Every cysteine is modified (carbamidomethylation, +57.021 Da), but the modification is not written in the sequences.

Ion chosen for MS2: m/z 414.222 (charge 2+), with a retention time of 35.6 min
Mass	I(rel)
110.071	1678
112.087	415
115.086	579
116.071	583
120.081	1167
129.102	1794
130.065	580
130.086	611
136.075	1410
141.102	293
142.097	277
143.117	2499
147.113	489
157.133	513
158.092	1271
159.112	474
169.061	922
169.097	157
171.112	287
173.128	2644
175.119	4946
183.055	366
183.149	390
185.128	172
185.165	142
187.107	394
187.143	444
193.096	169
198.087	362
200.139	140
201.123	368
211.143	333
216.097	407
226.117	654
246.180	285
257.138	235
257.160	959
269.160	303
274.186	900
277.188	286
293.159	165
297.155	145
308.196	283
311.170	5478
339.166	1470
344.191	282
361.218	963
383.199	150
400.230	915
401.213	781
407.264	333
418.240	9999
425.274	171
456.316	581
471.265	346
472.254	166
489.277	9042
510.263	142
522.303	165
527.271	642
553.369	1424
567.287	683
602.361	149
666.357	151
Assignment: [Gln->pyro-Glu]-QGGLAGSVR, probability 99%
Elemental formula: C34H58N12O12; Calculated mass: 826.4297 Da; Matched intensity: 68%; Backbone bonds with an ion: 7 of 8; Source protein: Caveolae-associated protein 3 (CAVIN3, Q969G5); Protein's organism: Homo sapiens
Matched peaks: {"112.087": "imm. R-NH3", "143.117": "int GL-CO", "157.133": "int LA-CO", "158.092": "y1-NH3+", "159.112": "int SV-CO", "169.061": "b2+", "169.097": "int SV-H2O", "171.112": "int GL", "175.119": "y1+", "185.128": "int LA", "187.107": "int SV", "198.087": "a3+", "216.097": "int AGS", "257.160": "y2-NH3+", "274.186": "y2+", "311.170": "a4+", "339.166": "b4+", "344.191": "y3-NH3+", "361.218": "y3+", "400.230": "y4-H2O+", "401.213": "y4-NH3+", "418.240": "y4+", "471.265": "y5-H2O+", "472.254": "y5-NH3+", "489.277": "y5+", "602.361": "y6+"}

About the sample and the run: Sample organism: Homo sapiens. Experimental condition: material: fibroblast cells; treatment: interleukin 1-beta; extract: nuclear protein fraction; method: data-dependent LC-MS/MS, Q Exactive, label-free. enzyme=trypsin. Fragmentation was done with HCD.